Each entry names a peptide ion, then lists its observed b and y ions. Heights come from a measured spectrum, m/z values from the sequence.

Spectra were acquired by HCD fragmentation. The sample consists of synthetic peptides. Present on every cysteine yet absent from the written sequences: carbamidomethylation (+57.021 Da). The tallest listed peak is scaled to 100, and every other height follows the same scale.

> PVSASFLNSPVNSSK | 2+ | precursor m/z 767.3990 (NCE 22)
147.113(3) y1
197.128(47) b2
234.145(9) y2
284.160(25) b3
321.177(9) y3
355.198(26) b4
435.220(16) y4
442.230(20) b5
589.298(14) b6
590.304(2) y11^2
631.341(38) y6
669.338(13) y13^2
702.382(25) b7
718.373(39) y7
816.425(13) b8
832.416(74) y8
903.457(14) b9
945.500(55) y9
1092.568(45) y10
1099.578(6) b11
1179.600(51) y11
1213.621(3) b12
1250.638(17) y12
1300.653(3) b13
1337.670(100) y13
1436.738(6) y14

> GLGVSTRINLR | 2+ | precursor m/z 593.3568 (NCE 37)
171.113(39) b2
175.119(100) y1
228.134(71) b3
288.203(13) y2
327.203(7) b4
336.219(2) y5^2
386.743(8) y6^2
402.246(13) y3
430.259(5) y7^2
479.793(6) y8^2
508.304(14) y9^2
515.330(24) y4
564.846(5) y10^2
671.383(12) b7
784.468(3) b8
859.511(13) y7
898.510(25) b9
1011.595(15) b10
1015.601(4) y9

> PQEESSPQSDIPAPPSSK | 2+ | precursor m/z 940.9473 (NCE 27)
226.119(29) b2
234.145(5) y2
355.161(15) b3
418.230(11) y4
484.204(16) b4
515.282(100) y5
571.236(12) b5
586.320(5) y6
658.268(16) b6
683.372(68) y7
796.456(14) y8
911.483(6) y9
970.411(4) b9
998.515(10) y10
1085.438(16) b10
1198.522(22) b11
1223.627(47) y12
1310.659(12) y13
1366.612(22) b13
1397.691(14) y14
1526.733(5) y15
1655.776(8) y16

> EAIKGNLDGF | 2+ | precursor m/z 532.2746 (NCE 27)
166.086(91) y1
201.087(16) b2
223.108(100) y2
314.171(4) b3
338.135(13) y3
421.224(1) b8^2
442.266(1) b4
449.735(1) b9^2
451.219(3) y4
499.287(2) b5
613.330(6) b6
622.283(3) y6
726.414(11) b7
750.378(20) y7
841.441(35) b8
863.462(24) y8
898.463(16) b9
934.499(3) y9

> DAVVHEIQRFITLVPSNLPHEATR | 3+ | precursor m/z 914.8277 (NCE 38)
175.119(44) y1
187.071(36) b2
276.167(3) y2
286.140(53) b3
307.156(4) y5^2
347.204(13) y3
355.683(5) y6^2
385.208(10) b4
412.225(8) y7^2
476.246(8) y4
522.267(12) b5
524.780(17) b9^2
561.289(7) y10^2
598.315(29) b10^2
613.305(7) y5
651.310(13) b6
654.857(17) b11^2
705.380(26) b12^2
710.358(61) y6
761.922(8) b13^2
764.394(6) b7
823.442(12) y7
937.485(6) y8
1024.517(14) y9
1046.587(7) y18^2
1111.108(13) y19^2
1121.570(100) y10
1179.637(22) y20^2
1220.638(9) y11
1229.172(6) y21^2
1434.770(5) y13

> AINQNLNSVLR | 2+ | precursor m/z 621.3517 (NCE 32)
175.119(36) y1
185.128(49) b2
288.203(30) y2
299.171(22) b3
387.271(15) y3
427.230(7) b4
472.270(4) y8^2
474.303(34) y4
529.291(12) y9^2
541.273(6) b5
585.833(1) y10^2
588.346(81) y5
654.357(4) b6
701.430(62) y6
768.400(1) b7
815.473(100) y7
855.432(1) b8
943.532(47) y8
954.500(10) b9
1057.575(77) y9
1067.584(1) b10

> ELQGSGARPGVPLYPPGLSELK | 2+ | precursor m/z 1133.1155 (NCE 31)
147.113(7) y1
260.197(13) y2
389.239(3) y3
476.271(10) y4
575.304(3) b12^2
589.356(3) y5
631.846(2) b13^2
646.377(4) y6
713.378(6) b14^2
743.430(15) y7
761.904(3) b15^2
799.406(13) b8
840.483(100) y8
875.996(2) y17^2
948.023(5) y19^2
1003.521(13) b20^2
1003.546(13) y9
1012.052(4) y20^2
1052.548(23) b11
1213.683(11) y11
1262.685(12) b13
1425.749(80) b14
1466.825(5) y14
1522.801(5) b15
1676.875(2) b17
1789.960(5) b18

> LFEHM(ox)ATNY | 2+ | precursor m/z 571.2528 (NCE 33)
182.081(100) y1
261.160(27) b2
296.124(32) y2
337.652(2) b5^2
373.171(7) b6^2
390.202(4) b3
397.172(6) y3
423.694(9) b7^2
480.716(3) b8^2
527.261(46) b4
615.244(4) y5
674.297(52) b5
745.334(49) b6
752.303(5) y6
846.381(32) b7
881.346(6) y7
960.424(35) b8
1028.414(7) y8

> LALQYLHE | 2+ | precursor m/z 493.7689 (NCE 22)
148.060(4) y1
185.128(96) b2
285.119(19) y2
298.213(20) b3
345.166(2) y5^2
398.203(13) y3
401.708(100) y6^2
420.242(6) b7^2
426.271(10) b4
437.227(6) y7^2
561.267(48) y4
589.334(5) b5
689.325(47) y5
702.419(2) b6
802.409(98) y6
839.477(1) b7
873.446(34) y7

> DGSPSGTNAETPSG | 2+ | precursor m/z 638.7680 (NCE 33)
163.071(8) y2
173.056(6) b2
260.088(8) b3
260.124(100) y3
357.140(1) b4
361.172(14) y4
602.242(2) b7
787.322(3) b9
916.364(2) b10
1017.448(5) y11

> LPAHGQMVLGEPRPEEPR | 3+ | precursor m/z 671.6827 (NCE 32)
175.119(9) y1
211.144(10) b2
272.172(100) y2
282.181(4) b3
401.214(5) y3
419.240(11) b4
440.735(58) y7^2
476.262(2) b5
533.767(3) y9^2
590.309(9) y10^2
604.320(4) b6
627.310(8) y5
639.844(5) y11^2
705.364(10) y12^2
735.361(3) b7
769.393(15) y13^2
797.904(70) y14^2
806.917(4) b15^2
834.429(4) b8
866.433(24) y15^2
871.438(27) b16^2
880.464(5) y7
901.952(34) y16^2
950.478(5) y17^2
1133.577(10) b11

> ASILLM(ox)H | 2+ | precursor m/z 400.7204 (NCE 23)
156.077(15) y1
159.076(20) b2
265.144(2) y4^2
272.160(10) b3
303.112(19) y2
321.686(31) y5^2
365.202(6) y6^2
385.245(5) b4
416.196(53) y3
498.329(1) b5
529.280(100) y4
642.364(40) y5
645.364(1) b6
729.396(12) y6

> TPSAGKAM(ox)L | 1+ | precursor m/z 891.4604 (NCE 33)
199.108(30) b2
279.137(9) y2
286.140(19) b3
350.174(8) y3
357.177(43) b4
414.198(33) b5
478.269(26) y4
535.291(42) y5
542.293(100) b6
606.328(27) y6
613.330(86) b7
693.360(28) y7
760.366(28) b8
790.413(23) y8